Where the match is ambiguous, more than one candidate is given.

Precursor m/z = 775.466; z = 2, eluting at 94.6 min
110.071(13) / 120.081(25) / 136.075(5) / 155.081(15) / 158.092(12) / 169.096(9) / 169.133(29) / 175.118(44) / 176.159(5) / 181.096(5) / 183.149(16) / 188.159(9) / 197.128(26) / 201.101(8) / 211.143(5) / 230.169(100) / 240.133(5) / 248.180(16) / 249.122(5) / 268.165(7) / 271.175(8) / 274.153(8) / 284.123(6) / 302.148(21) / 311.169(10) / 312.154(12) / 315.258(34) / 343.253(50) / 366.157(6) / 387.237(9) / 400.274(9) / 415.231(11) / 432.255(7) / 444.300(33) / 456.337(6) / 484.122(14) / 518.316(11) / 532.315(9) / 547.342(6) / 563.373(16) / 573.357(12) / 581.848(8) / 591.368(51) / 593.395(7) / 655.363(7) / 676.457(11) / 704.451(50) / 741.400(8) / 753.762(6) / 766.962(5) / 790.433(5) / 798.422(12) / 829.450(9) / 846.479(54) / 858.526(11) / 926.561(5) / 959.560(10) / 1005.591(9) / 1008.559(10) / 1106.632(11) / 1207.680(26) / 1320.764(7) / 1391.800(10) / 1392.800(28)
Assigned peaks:
- 230.17: whole tag
- 846.48: y8
- 591.37: b3
- 704.45: b4
- 343.25: b1
- 175.12: y1
- 315.26: a1
- 444.30: b2
- 1207.68: y11
- 120.08: F immonium
- 302.15: int. PGF
- 183.15: int. IP-CO
- 563.37: a3
- 155.08: int. PG
- 573.36: b3-H2O
- 158.09: y1-NH3
- 415.23: y4-NH3
- 858.53: b6
- 1106.63: y10
- 676.46: a4
- 959.56: y9
- 1005.59: b7
- 829.45: y8-NH3
- 271.18: y2-NH3
- 268.17: int. IPG
- 432.26: y4
- 211.14: int. IP
- 249.12: int. TF
First choice: [+229.1629]-LTFIPGFIGSLR
Confidence: secure
Cleavages seen: 8 of 11; Measured neutral mass: 1548.917 Da; Stretches of unproven order: P5-G6, G9-L11

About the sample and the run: Source organism: Mus musculus. Sample details: material: CD4+ T cell blasts; extract: streptavidin affinity purification; mixed: p110δ-AviTag vs control pull-down, unstimulated vs TCR-stimulated. Proteolytic enzyme: trypsin. These are HCD spectra acquired on Q Exactive Plus.